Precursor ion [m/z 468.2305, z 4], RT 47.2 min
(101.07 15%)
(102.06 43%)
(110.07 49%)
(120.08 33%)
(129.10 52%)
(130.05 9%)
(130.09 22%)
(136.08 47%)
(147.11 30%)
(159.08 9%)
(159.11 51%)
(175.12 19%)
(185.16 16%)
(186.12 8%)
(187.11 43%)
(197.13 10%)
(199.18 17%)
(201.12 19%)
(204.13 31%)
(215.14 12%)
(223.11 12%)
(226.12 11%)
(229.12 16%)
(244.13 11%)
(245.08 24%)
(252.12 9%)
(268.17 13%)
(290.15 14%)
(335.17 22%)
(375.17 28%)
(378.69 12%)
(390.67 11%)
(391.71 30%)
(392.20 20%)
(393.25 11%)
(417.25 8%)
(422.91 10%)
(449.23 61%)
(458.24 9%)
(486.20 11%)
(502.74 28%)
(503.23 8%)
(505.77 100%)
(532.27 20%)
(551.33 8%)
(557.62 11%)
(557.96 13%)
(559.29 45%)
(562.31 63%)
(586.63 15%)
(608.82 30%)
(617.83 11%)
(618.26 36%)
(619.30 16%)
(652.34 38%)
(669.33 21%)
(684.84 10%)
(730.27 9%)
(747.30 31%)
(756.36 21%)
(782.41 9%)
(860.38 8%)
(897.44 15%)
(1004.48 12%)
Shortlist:
1) KDMQDELLDLHDNVGK [99%]
Modifications: none
Theoretical neutral mass: 1868.8938 Da
Precursor error: -0.5 ppm
Intensity explained: 60%
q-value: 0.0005
Taxon: Bacillus subtilis
Fragment matches: immonium Q at 101.07 | immonium E at 102.06 | immonium H at 110.07 | y1-H2O+ at 129.10 | y1-NH3+ at 130.09 | y1+ at 147.11 | y2-H2O+ at 186.12 | y2-NH3+ at 187.11 | LD-CO internal at 201.12 | y2+ at 204.13 | b2-H2O+ at 226.12 | LD internal at 229.12 | b2+ at 244.13 | DE internal at 245.08 | b4++ at 252.12 | y6++ at 335.17 | b3+ at 375.17 | y7++ at 391.71 | y4+ at 417.25 | y8++ at 449.23 | b4-NH3+ at 486.20 | b4+ at 503.23 | y9++ at 505.77 | y5+ at 532.27 | y10++ at 562.31 | y11-H2O++ at 617.83 | b5+ at 618.26 | y6+ at 669.33 | b6-NH3+ at 730.27 | b6+ at 747.30 | y7+ at 782.41 | b7+ at 860.38 | y8+ at 897.44

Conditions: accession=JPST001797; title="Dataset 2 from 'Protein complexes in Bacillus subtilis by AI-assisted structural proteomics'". Sample from Bacillus subtilis subsp. subtilis str. 168. Recorded for this sample: strain: 168; material: cell debris (insoluble fraction); treatment: in-cell crosslinking with DSSO; fraction: SCX 14. Protease for the digest: trypsin. Instrument for these spectra: Q Exactive HF.